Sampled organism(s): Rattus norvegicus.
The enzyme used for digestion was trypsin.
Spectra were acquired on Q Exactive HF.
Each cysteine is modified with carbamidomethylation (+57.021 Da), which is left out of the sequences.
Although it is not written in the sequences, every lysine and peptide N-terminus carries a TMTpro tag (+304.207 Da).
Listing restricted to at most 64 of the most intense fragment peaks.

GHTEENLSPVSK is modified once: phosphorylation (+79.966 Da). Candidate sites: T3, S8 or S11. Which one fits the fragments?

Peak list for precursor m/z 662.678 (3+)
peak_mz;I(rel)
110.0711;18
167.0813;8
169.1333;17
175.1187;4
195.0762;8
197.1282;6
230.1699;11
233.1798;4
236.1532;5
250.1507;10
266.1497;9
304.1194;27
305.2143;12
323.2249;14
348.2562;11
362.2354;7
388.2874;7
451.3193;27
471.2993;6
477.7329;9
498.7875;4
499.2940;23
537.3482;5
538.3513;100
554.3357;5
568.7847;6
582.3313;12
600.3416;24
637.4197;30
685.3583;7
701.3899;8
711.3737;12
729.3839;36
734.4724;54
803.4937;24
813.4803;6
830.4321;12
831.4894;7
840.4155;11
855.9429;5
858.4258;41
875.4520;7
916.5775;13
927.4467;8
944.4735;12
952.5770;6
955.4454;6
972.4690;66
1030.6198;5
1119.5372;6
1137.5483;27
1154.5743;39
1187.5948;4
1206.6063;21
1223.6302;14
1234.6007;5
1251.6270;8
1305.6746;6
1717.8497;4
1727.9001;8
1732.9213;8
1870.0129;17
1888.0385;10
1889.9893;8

The site is S8, that is, GHTEENLS[Phospho]PVSK. The fragment evidence, y2 at 538.3513, y3 at 637.4197 and y4 at 734.4724, agrees with S8 but not with S11. b4 at 729.3839, b5 at 858.4258 and b6 at 972.4690: consistent with S8, not with T3.

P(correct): 99%
Fragment ions: {"110.0711": "H immonium", "169.1333": "int PV-CO", "197.1282": "int PV", "250.1507": "b2++", "305.2143": "cleaved tag", "362.2354": "b1", "451.3193": "y1", "471.2993": "a2", "477.7329": "b6-H2O++", "499.2940": "b2", "538.3513": "y2", "582.3313": "b3-H2O", "600.3416": "b3", "637.4197": "y3", "701.3899": "a4", "711.3737": "b4-H2O", "729.3839": "b4", "734.4724": "y4", "803.4937": "y5-H3PO4", "830.4321": "a5", "840.4155": "b5-H2O", "858.4258": "b5", "916.5775": "y6-H3PO4", "944.4735": "a6", "955.4454": "b6-NH3", "972.4690": "b6", "1030.6198": "y7-H3PO4", "1154.5743": "b8-H3PO4", "1251.6270": "b9-H3PO4"}